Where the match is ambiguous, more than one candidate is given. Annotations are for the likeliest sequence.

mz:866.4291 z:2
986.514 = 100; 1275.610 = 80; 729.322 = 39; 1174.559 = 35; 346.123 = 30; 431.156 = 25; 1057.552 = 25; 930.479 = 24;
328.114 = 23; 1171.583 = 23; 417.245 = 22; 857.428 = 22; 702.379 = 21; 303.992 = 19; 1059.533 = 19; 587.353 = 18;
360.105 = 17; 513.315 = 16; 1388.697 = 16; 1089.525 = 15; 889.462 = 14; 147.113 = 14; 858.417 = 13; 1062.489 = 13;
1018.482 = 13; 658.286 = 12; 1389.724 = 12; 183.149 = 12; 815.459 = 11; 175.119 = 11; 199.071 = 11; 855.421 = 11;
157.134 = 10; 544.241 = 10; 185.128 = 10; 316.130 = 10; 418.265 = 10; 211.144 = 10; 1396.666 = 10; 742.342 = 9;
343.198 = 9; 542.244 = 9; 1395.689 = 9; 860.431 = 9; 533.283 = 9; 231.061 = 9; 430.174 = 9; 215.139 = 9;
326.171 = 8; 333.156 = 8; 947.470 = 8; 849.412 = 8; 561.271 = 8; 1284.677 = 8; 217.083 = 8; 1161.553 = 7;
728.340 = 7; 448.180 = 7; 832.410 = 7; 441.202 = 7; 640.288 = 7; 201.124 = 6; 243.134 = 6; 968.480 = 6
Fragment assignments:
  147.113 y1
  316.130 b3-NH3
  333.156 b3
  418.265 y4
  430.174 b4-H2O
  431.156 b4-NH3
  448.180 b4
  544.241 b5-NH3
  561.271 b5
  658.286 b6-NH3
  728.340 b7-H2O
  729.322 b7-NH3
  857.428 precursor-H2O 2+
  889.462 y9
  986.514 y10
  1057.552 y11
  1171.583 y12
  1284.677 y13
Match: QGFDLNAPGGEIDASLK
Reliability: 99%
Molecular formula: C75H118N20O27
Mass error: -2.2 ppm
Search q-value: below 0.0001
Source protein: AHNAK nucleoprotein (AHNAK, A0A3Q1NE82)
Location: 4784-4800
Neutral mass: 1730.844 Da
Order not fixed by the main ion series: Q1-F3, G9-D13, A14-L16
Probable co-eluting peptide: ESEITDEDIDGILER (2+, m/z 867.41): y1 175.119, b2 217.083, b3 346.123, y3 417.245, y5 587.353, y6 702.379, y7 815.459, y9 1059.533, y10 1174.559, y11 1275.610, y12 1388.697

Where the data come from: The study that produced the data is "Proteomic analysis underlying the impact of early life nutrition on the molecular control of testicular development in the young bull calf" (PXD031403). The sample analysed here came from Bos taurus. Sample details: material: testes parenchyma. enzyme=trypsin. Spectra were recorded on Q Exactive using HCD fragmentation.